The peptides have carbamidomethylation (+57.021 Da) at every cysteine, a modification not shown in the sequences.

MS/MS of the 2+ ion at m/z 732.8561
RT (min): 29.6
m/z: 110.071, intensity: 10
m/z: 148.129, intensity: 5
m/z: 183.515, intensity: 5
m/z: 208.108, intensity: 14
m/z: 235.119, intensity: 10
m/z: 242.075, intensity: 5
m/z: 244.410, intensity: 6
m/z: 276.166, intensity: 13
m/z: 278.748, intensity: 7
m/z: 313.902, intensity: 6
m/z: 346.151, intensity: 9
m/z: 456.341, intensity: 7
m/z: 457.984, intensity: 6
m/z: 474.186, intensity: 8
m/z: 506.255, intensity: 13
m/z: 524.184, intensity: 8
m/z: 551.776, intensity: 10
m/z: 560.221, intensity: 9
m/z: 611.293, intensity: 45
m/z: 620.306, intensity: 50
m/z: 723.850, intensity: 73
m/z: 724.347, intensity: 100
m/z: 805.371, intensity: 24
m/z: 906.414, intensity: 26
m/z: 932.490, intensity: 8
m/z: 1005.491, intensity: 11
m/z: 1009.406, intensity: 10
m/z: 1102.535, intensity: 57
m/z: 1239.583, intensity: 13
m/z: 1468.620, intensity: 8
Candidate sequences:
1. QPHPVTPSDTETR | 99%
Molecular formula: C61H97N19O23; Matched intensity: 83%; Backbone bonds with an ion: 7 of 12; Source protein: Gem-associated protein 4 (GEMIN4, P57678); Residues: 79-91; Measured neutral mass: 1463.698 Da; Order taken from the database: Q1-P2, P7-D9, T10-E11, T12-R13
Fragment matches: 110.071 (imm(H)), 208.108 (b2-H2O), 235.119 (int(PH)), 276.166 (y2), 346.151 (b3-NH3), 506.255 (y4), 551.776 (y10++), 611.293 (y11-H2O++), 620.306 (y11++), 723.850 (p-H2O++), 724.347 (p-NH3++), 805.371 (y7), 906.414 (y8), 1005.491 (y9), 1102.535 (y10), 1239.583 (y11)

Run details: In terms of species, the sample is from Homo sapiens. Fragmentation used: HCD.